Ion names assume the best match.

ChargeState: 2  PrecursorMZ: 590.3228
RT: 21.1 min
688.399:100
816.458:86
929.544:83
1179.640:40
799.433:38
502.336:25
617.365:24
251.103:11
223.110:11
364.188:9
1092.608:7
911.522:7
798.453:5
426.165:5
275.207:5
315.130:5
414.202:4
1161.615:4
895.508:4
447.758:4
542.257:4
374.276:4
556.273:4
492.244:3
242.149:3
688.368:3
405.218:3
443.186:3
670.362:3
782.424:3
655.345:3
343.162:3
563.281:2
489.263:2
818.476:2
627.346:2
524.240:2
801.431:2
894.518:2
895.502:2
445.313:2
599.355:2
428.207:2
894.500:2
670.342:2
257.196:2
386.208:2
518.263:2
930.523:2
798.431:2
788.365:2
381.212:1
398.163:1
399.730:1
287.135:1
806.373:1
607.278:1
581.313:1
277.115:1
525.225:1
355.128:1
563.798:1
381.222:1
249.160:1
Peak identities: 275.21 -> y2; 374.28 -> y3; 445.31 -> y4; 502.34 -> y5; 617.37 -> y6; 688.40 -> y7; 816.46 -> y8; 929.54 -> y9; 1092.61 -> y10; 251.10 -> b2; 364.19 -> b3; 492.24 -> b4; 563.28 -> b5; 806.37 -> b8; 257.20 -> y2-H2O; 599.36 -> y6-H2O; 798.45 -> y8-H2O; 799.43 -> y8-NH3; 399.73 -> y8-H2O^2+; 911.52 -> y9-H2O; 788.37 -> b8-H2O; 223.11 -> a2; 581.31 -> prec-H2O^2+; 1179.64 -> prec; 242.15 -> internal-LQ; 315.13 -> internal-QAD; 343.16 -> internal-DGAV
Match: SYLQADGAVKK
ID confidence: confident, 99%
Chemical formula: C52H86N14O17; Calculated mass: 1178.6295 Da; Mass error: +1.3 ppm; Bond coverage: 9 of 10; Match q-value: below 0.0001; Protein: Chaperone protein HtpG (htpG, A0A3M7TIL3); Location: 340-350; Protein's organism: Chryseobacterium nematophagum; Neutral mass: 1178.631 Da

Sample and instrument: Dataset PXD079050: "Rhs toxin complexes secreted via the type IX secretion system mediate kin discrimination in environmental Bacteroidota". Source organism: Chryseobacterium nematophagum. Proteins were digested with trypsin. Mass spectrometer: timsTOF HT.